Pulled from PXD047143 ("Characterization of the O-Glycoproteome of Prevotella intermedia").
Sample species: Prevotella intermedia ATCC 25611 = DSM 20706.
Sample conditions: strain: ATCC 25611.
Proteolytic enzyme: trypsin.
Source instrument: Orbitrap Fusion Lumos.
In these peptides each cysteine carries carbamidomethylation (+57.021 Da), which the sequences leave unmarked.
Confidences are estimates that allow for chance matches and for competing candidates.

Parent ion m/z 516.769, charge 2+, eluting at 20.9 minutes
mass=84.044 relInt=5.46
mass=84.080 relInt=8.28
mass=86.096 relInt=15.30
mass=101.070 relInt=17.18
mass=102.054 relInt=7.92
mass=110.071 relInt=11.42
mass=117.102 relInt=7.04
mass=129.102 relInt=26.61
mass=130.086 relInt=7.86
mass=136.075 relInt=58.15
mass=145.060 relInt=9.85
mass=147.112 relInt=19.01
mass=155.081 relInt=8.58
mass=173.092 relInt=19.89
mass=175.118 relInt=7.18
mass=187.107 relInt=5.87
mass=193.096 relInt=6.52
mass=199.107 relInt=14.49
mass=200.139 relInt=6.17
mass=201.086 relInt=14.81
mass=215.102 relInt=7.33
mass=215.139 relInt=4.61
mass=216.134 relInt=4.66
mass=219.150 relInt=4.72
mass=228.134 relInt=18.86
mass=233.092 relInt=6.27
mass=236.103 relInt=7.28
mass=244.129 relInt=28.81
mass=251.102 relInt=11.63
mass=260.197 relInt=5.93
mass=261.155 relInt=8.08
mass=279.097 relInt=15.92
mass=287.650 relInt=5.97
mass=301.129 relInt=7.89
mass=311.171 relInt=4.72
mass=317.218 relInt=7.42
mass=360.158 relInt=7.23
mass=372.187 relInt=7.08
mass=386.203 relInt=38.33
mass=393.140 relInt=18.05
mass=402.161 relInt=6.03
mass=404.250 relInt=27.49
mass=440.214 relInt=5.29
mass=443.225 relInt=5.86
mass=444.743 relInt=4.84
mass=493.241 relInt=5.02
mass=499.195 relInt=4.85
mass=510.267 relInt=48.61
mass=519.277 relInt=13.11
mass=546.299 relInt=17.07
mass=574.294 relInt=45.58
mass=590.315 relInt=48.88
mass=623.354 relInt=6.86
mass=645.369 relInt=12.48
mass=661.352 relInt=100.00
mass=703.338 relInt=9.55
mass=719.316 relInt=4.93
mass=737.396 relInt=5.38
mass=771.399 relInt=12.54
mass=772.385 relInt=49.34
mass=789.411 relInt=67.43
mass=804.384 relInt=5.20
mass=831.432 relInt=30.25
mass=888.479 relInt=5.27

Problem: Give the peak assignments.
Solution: imm. Q-NH3 84.04; imm. K-NH3 84.08; imm. L/I 86.10; imm. Q 101.07; y1-H2O 129.10; y1-NH3 130.09; b2 145.06; y1 147.11; VQ-CO internal 200.14; a3 216.13; VQ internal 228.13; b3 244.13; y2 260.20; y3 317.22; b4 372.19; y8-H2O++ 386.20; y4 404.25; b5 443.23; y9++ 444.74; y5 519.28; y6 590.32; y7 661.35; y8-H2O 771.40; y8-NH3 772.39; y8 789.41; y9 888.48

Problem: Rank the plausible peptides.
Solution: SGVQAAN[Deamidated]SGIK
Assignment confidence: very strong

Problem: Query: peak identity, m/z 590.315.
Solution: m/z 590.315, ion y6, the last 6 residues (ANSGIK), charge 1+.